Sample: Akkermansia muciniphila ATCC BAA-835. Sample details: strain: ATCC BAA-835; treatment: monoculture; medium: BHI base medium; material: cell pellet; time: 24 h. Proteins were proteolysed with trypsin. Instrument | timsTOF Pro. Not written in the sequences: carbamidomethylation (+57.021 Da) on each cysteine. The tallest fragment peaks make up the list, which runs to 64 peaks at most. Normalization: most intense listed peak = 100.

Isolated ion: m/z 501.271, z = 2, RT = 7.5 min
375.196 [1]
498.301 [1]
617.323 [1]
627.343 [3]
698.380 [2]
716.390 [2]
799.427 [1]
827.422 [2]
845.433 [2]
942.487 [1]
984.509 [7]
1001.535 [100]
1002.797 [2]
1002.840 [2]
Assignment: REVIEAER (probable)
Chemical formula: C41H72N14O15 | Calculated monoisotopic mass: 1000.5302 Da | Bond coverage: 7 of 7 | Order taken from the database: none
Ions assigned: 375.196 = y3 | 498.301 = b4 | 617.323 = y5 | 627.343 = b5 | 698.380 = b6 | 716.390 = y6 | 799.427 = a7 | 827.422 = b7 | 845.433 = y7 | 1001.535 = p